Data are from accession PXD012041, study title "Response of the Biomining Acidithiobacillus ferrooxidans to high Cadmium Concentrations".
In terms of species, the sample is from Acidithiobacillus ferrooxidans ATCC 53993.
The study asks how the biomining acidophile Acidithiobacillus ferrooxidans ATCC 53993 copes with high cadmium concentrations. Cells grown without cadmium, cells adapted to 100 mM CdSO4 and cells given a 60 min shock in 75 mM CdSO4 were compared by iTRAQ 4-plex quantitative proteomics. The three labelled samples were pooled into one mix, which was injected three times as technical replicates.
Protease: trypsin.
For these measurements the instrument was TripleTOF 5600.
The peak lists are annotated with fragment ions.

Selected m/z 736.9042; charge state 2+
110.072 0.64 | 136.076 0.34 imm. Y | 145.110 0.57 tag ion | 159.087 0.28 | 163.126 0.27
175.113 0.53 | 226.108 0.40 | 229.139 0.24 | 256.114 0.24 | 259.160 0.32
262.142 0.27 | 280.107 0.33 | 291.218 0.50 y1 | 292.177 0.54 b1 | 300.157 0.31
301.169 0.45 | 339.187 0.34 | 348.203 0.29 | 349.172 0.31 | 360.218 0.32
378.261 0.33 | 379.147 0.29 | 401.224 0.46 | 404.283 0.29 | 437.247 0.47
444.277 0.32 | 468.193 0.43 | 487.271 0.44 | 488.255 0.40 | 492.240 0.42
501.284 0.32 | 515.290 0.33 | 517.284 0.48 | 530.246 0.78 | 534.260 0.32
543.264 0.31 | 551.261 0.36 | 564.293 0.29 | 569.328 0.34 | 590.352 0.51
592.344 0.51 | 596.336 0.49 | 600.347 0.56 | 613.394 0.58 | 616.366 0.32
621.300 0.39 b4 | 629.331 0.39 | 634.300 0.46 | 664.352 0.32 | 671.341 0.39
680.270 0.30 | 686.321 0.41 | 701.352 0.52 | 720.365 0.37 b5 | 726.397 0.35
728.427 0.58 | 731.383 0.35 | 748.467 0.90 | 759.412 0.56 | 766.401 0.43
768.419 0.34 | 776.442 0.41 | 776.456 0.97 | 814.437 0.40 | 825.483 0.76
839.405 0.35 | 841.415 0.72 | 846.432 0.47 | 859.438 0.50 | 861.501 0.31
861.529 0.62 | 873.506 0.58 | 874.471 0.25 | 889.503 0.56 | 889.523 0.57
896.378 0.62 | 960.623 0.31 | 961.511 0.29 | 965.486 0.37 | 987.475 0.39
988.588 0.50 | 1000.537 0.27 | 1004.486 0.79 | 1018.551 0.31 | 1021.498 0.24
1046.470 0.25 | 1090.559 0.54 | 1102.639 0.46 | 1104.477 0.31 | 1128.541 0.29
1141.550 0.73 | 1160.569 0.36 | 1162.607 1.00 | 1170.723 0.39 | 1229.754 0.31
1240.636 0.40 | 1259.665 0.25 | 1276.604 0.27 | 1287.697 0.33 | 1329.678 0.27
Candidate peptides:
- [iTRAQ4plex]-FEAEVYVLSK[iTRAQ4plex]	probable, 90%
Calculated mass: 1471.8166 Da; Matched intensity: 6%; Cleavages seen: 4 of 9; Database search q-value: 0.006; Measured neutral mass: 1471.794 Da; Order taken from the database: E2-E4, Y6-S9